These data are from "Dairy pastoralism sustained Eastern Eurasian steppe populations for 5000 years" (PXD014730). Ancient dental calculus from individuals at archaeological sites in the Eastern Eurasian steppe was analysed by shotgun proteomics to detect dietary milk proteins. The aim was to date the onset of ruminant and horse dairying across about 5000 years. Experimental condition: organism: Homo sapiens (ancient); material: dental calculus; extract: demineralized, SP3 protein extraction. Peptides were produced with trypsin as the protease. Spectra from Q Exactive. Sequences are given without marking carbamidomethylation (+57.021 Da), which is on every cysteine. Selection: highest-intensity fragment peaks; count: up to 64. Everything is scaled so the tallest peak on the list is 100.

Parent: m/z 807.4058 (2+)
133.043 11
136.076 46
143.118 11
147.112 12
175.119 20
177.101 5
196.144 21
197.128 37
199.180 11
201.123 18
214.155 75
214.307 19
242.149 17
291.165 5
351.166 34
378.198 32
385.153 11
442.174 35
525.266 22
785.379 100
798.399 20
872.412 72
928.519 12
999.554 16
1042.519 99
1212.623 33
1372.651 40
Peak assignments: y1 at 147.112, y3 at 291.165, y4 at 378.198, y5 at 525.266, y7 at 785.379, y8 at 872.412, y10 at 1042.519, y12 at 1212.623, y13 at 1372.651, b2 at 242.149, b3-17 at 385.153, b4-17 at 442.174, a2 at 214.155, precursor-18^2 at 798.399, int. LS at 201.123, immonium C(cam) at 133.043, immonium Y at 136.076
Sequence: QICGLGLSPYFSGSK
Certainty: firm
Modifications: only the fixed ones; Molecular formula: C72H112N18O22S; Calculated monoisotopic mass: 1612.7919 Da; Precursor mass error: +3.2 ppm; Bond coverage: 9 of 14; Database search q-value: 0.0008; Order taken from the database: Q1-I2, G4-L5, G6-L7, P9-Y10, G13-S14